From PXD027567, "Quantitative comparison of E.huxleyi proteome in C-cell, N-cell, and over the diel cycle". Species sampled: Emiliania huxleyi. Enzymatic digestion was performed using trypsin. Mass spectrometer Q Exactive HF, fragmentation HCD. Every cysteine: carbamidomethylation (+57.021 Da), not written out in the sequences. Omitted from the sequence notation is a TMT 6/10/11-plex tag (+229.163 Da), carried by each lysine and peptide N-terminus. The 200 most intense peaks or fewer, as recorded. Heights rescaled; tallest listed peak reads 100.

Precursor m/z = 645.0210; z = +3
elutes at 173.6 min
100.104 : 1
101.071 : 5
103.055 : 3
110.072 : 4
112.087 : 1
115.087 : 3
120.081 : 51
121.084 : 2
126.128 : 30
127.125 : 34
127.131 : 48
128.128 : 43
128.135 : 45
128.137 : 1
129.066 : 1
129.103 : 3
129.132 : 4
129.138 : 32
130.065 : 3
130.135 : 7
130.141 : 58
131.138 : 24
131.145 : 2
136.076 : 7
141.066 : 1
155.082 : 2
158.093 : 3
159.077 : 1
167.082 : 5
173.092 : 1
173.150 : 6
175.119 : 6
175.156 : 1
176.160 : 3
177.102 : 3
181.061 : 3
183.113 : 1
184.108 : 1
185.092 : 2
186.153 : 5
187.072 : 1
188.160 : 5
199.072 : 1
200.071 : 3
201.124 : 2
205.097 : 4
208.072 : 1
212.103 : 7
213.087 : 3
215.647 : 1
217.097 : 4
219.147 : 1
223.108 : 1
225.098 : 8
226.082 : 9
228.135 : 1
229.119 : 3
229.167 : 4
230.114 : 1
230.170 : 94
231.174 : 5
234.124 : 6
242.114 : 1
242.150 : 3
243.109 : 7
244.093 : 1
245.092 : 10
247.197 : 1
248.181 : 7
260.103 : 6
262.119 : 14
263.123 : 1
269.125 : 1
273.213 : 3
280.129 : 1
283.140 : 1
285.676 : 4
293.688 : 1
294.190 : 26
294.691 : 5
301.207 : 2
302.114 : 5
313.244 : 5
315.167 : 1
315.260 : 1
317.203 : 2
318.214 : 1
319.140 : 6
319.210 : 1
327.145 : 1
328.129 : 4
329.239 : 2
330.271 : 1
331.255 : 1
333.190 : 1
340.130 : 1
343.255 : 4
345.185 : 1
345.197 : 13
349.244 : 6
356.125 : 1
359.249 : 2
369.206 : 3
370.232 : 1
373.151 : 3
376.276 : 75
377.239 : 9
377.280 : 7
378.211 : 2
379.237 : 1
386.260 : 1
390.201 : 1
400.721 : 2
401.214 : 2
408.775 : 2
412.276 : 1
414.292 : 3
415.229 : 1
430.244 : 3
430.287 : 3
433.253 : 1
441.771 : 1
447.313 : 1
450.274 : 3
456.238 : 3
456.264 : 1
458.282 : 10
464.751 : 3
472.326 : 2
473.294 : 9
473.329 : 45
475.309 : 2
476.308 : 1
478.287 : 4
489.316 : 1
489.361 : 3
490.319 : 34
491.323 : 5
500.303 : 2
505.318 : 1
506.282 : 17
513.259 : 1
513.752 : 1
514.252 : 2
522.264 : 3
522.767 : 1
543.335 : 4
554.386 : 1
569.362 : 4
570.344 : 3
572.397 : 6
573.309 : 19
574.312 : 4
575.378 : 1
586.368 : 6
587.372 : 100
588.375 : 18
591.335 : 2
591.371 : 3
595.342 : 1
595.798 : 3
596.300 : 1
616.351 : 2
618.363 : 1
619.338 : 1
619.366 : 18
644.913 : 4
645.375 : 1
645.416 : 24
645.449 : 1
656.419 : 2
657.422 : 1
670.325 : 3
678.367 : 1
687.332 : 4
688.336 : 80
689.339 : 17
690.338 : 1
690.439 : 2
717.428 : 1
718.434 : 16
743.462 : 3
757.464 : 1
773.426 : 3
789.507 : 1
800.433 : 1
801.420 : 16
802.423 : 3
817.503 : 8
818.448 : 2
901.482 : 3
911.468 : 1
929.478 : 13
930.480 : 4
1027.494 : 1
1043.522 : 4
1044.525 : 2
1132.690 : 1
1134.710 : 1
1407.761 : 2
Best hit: DIDDLQNFGVPNK
Estimated confidence: confident
Chemical formula: C80[13C]8H139N19[15N]2O27 | Calculated mass: 1932.0358 Da | Intensity explained: 70% | Backbone bonds with an ion: 11 of 12 | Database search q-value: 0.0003 | Neutral mass: 1932.041 Da
Fragment annotation: 376.276 is y1, 490.319 is y2, 587.372 is y3, 294.190 is y3++, 743.462 is y5, 345.197 is b1, 458.282 is b2, 573.309 is b3, 688.336 is b4, 801.420 is b5, 929.478 is b6, 1043.522 is b7, 359.249 is y1-NH3, 473.294 is y2-NH3, 569.362 is y3-H2O, 570.344 is y3-NH3, 285.676 is y3-NH3++, 670.325 is b4-H2O, 911.468 is b6-H2O, 317.203 is a1, 430.287 is a2, 773.426 is a5, 901.482 is a6, 177.102 is internal FG-CO, 184.108 is internal PN-CO, 201.124 is internal ID-CO, 205.097 is internal FG, 212.103 is internal PN, 229.119 is internal ID, 234.124 is internal NF-CO, 242.150 is internal LQ, 243.109 is internal QN, 262.119 is internal NF, 319.140 is internal NFG, 101.071 is immonium Q, 120.081 is immonium F, 230.170 is tag ion, 126.128 is tag reporter, 127.125 is tag reporter, 127.131 is tag reporter, 128.128 is tag reporter, 128.135 is tag reporter, 128.137 is tag reporter, 129.132 is tag reporter, 129.138 is tag reporter, 130.135 is tag reporter, 130.141 is tag reporter, 131.138 is tag reporter, 131.145 is tag reporter, 121.084 is immonium F isotope, 231.174 is tag ion isotope, 263.123 is internal NF isotope, 294.691 is y3++ isotope, 377.280 is y1 isotope, 491.323 is y2 isotope, 574.312 is b3 isotope, 588.375 is y3 isotope, 689.339 is b4 isotope, 690.338 is b4 2nd isotope, 802.423 is b5 isotope, 930.480 is b6 isotope, 1044.525 is b7 isotope
Probable second peptide in the scan: FELVVPK, charge 2, m/z 645.42; its peaks: 473.329 is y2, 506.282 is b2, 572.397 is y3, 619.366 is b3, 718.434 is b4, 817.503 is b5